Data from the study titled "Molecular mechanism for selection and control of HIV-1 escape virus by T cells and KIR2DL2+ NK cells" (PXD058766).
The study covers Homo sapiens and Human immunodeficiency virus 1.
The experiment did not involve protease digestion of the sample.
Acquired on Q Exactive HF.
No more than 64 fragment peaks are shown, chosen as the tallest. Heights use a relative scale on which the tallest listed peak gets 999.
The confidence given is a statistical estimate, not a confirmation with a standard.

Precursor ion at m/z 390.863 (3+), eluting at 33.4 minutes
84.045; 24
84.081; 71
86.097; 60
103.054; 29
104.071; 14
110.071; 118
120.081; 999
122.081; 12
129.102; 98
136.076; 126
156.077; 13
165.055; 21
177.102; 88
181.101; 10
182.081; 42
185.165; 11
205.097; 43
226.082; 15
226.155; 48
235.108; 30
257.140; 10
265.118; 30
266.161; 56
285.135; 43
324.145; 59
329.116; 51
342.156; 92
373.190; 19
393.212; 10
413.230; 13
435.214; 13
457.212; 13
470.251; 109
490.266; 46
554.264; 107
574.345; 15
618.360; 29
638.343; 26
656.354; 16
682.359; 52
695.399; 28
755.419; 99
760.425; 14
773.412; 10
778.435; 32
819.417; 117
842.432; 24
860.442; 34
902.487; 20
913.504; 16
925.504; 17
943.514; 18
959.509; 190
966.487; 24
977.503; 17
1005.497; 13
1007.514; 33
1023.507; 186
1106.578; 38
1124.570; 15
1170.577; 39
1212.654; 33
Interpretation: FGFHKPKM(ox)Y (99%)
Modified residues: oxidation on M8
Matched intensity: 79%
Bond coverage: 8 of 8
Source protein: SIN3-HDAC complex-associated factor (SINHCAF, Q9NP50)
Organism: Homo sapiens
Order not shown by the fragments: none
Explained peaks:
182.081,y1
329.116,y2
457.212,y3
554.264,y4
682.359,y5
819.417,y6
966.487,y7
1023.507,y8
205.097,b2
265.118,y2-CH4SO
393.212,y3-CH4SO
490.266,y4-CH4SO
618.360,y5-CH4SO
755.419,y6-CH4SO
902.487,y7-CH4SO
959.509,y8-CH4SO
925.504,b8-CH4SO
177.102,a2
1170.577,prec
226.155,internal-KP
257.140,internal-FH-CO
266.161,internal-HK
285.135,internal-FH
342.156,internal-GFH
373.190,internal-PKM(ox)
413.230,internal-FHK
470.251,internal-GFHK
84.081,imm. K-NH3
110.071,imm. H
120.081,imm. F
136.076,imm. Y